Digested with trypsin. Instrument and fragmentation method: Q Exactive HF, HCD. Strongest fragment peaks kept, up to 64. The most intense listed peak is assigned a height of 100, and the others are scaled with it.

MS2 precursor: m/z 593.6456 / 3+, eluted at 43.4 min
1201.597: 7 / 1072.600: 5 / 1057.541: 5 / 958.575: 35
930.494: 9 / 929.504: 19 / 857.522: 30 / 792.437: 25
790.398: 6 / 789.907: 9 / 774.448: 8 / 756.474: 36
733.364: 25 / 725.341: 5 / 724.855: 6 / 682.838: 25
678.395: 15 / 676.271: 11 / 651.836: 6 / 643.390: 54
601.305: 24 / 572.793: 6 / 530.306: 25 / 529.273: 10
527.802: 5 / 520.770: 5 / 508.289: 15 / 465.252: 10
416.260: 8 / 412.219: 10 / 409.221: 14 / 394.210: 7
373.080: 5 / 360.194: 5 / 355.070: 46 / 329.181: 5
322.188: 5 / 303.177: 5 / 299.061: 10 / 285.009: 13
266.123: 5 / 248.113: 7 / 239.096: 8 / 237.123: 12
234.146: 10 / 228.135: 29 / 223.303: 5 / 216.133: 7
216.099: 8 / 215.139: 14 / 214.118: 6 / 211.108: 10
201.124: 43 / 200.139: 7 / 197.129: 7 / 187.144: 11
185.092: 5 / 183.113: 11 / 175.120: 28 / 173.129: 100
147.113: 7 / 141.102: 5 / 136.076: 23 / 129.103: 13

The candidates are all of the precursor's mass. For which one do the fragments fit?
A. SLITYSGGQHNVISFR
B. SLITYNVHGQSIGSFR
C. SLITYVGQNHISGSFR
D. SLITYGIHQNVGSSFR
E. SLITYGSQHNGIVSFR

Candidate E. b and y ions matched in the spectrum: 11 for A, 9 for B, 9 for C, 10 for D and 15 for E.

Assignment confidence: near certain, 99%
Interpreted peaks: y1 = 175.120; y2 = 322.188; y3 = 409.221; y4 = 508.289; y6 = 678.395; y7 = 792.437; y8 = 929.504; y8(2+) = 465.252; y10(2+) = 572.793; y11 = 1201.597; y11(2+) = 601.305; y12(2+) = 682.838; y13(2+) = 733.364; y14(2+) = 789.907; b2 = 201.124; y9-17(2+) = 520.770; y13-17(2+) = 724.855; b2-18 = 183.113; a2 = 173.129; internal IT-28 = 187.144; internal IT-18 = 197.129; internal IT = 215.139; internal SQ = 216.099; internal QH = 266.123; Imm-Y = 136.076